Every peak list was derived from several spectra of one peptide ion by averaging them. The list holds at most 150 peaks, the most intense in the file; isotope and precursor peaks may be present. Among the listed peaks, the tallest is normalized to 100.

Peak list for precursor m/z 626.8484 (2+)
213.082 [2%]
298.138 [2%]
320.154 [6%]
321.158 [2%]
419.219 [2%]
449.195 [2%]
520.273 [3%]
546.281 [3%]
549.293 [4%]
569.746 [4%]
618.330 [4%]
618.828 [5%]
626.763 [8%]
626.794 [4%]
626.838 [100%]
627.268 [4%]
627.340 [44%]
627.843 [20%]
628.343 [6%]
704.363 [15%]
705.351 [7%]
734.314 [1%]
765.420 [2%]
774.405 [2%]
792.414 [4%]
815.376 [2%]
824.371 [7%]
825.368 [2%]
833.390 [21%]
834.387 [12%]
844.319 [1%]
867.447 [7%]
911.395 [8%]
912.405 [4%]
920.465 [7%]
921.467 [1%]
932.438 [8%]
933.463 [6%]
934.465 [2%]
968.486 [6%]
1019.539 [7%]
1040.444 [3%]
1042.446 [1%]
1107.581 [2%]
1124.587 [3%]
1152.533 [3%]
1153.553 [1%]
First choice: KGVTYGSVQVSK
Assignment confidence: high, 99%
Close rivals: none close
Mods: none; Formula: C55H93N15O18; Explained intensity: 60%; Order taken from the database: G2-V3, G6-V8, S11-K12
Identified fragments: 549.293 (b5) | 618.330 (parent-NH3++) | 618.828 (parent-NH3++ M+1) | 626.838 (parent++) | 627.340 (parent++ M+1) | 627.843 (parent++ M+2) | 628.343 (parent++ M+3) | 774.405 (b8-H2O) | 792.414 (b8) | 867.447 (y8) | 920.465 (b9) | 921.467 (b9 M+1) | 968.486 (y9) | 1019.539 (b10) | 1107.581 (y11-NH3) | 1124.587 (y11)

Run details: The sample was prepared from Zea mays. Ion dissociation was performed by CID.